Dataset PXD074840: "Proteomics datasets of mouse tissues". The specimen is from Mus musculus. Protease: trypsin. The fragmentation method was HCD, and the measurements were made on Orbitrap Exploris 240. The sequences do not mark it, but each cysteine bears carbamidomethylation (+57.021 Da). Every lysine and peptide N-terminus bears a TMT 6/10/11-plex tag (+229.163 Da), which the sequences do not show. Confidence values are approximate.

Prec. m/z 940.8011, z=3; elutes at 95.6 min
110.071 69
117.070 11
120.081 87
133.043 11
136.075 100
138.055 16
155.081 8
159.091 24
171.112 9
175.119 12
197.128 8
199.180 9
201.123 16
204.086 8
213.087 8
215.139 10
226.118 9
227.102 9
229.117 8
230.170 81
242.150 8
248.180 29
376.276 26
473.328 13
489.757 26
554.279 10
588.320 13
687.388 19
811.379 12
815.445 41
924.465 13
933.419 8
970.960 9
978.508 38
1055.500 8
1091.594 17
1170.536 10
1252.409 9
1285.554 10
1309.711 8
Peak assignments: immonium H = 110.07; immonium Y = 136.08; y1 = 175.12; internal LT-18 = 197.13; internal TV = 201.12; internal LT = 215.14; cleaved tag = 230.17; internal LQ = 242.15; y4 = 554.28; b3 = 588.32; b4 = 687.39; y6 = 811.38; b5 = 815.45; y7 = 924.47; b6 = 978.51; y8 = 1055.50; b7 = 1091.59; y9 = 1170.54; y10 = 1285.55
Proposed peptide: EQTVQYILTMVDDMLQENHQR 0.99
Mods: only the fixed ones; Monoisotopic mass: 2819.3785 Da; Precursor mass error: +1.1 ppm; Matched intensity: 59%; From protein: V-type proton ATPase subunit H (Atp6v1h, Q8BVE3); Precursor neutral mass: 2819.381 Da; Order not fixed by the main ion series: E1-T3, L8-V11, Q16-E17, N18-Q20